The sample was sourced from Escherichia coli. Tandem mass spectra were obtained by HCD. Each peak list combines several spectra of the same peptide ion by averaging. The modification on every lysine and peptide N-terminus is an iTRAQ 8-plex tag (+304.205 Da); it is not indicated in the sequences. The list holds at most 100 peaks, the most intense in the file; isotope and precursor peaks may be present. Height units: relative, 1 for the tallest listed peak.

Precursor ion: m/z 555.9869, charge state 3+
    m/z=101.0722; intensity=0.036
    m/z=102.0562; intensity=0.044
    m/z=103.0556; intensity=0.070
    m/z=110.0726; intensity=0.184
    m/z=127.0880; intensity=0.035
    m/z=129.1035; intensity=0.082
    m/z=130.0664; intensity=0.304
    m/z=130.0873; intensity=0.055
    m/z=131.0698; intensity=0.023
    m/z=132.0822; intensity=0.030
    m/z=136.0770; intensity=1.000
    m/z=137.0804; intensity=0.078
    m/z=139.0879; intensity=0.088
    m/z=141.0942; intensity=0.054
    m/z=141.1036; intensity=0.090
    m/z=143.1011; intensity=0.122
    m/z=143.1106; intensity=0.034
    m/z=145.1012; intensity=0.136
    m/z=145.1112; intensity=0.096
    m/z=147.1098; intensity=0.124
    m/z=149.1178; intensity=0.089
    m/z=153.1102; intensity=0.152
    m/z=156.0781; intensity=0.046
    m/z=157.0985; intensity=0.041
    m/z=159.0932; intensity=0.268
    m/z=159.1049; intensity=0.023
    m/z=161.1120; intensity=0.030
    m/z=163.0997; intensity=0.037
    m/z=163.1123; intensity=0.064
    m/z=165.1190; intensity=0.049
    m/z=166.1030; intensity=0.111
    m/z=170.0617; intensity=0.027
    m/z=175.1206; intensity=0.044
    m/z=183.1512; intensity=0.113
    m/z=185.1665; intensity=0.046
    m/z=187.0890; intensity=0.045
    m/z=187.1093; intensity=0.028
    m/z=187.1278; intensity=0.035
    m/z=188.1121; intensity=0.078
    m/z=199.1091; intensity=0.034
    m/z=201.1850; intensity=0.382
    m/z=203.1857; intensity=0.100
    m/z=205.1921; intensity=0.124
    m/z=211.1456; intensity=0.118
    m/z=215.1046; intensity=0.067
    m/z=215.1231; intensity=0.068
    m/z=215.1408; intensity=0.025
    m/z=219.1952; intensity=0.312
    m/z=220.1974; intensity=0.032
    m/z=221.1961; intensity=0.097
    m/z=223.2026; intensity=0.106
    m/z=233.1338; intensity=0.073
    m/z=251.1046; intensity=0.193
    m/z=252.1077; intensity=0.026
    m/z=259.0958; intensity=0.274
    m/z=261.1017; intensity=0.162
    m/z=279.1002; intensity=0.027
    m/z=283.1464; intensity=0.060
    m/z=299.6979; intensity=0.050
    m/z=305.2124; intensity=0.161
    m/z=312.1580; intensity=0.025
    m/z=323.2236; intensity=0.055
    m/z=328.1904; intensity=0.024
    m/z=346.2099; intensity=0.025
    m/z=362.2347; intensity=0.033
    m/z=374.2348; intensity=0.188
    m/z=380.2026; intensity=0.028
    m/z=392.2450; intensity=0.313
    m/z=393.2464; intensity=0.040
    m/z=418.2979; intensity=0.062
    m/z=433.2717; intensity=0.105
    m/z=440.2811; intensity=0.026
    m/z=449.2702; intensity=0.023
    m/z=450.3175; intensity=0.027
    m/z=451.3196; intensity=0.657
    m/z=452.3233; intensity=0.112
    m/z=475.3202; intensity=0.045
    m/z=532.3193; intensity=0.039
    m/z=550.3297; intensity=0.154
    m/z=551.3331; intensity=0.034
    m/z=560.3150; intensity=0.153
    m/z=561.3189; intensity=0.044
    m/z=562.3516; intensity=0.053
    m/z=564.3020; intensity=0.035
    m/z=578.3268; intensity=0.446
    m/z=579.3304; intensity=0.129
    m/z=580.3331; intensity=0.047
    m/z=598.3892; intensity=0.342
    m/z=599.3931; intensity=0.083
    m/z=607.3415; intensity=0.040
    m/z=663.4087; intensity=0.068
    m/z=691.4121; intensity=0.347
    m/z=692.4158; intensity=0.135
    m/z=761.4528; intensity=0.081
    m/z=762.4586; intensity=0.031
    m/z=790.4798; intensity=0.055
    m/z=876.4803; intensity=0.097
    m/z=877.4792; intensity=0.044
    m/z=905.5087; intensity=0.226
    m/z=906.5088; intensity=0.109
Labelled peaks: y_1 +K at 451.3196 | y_2 +F at 598.3892 | y_2^2 at 299.6979 | y_3 +Y at 761.4528 | y_4 +D at 876.4803 | b_1 +S at 392.2450 | b_2 +W at 578.3268 | b_3 +L at 691.4121 | b_4 +V at 790.4798 | b_5 +D at 905.5087 | b_2-H2O at 560.3150 | internal VD-CO at 187.1093 | internal VD at 215.1046 | internal DY-CO at 251.1046 | internal DY at 279.1002 | internal LVD at 328.1904 | imm Y at 136.0770 | imm W at 159.0932 | whole tag at 305.2124 | imm Y 13C at 137.0804 | internal DY-CO 13C at 252.1077 | b_1 13C at 393.2464 | y_1 13C at 452.3233 | b_2-H2O 13C at 561.3189 | b_2 13C at 579.3304 | b_2 13C2 at 580.3331 | y_2 13C at 599.3931 | b_3 13C at 692.4158 | y_3 13C at 762.4586 | y_4 13C at 877.4792 | b_5 13C at 906.5088
Possible identities:
  SWLVDYFK (99%)
PTMs: only the fixed ones; Calculated monoisotopic mass: 1664.9388 Da; Explained intensity: 49%; Bond coverage: 7 of 7; Organism: Escherichia coli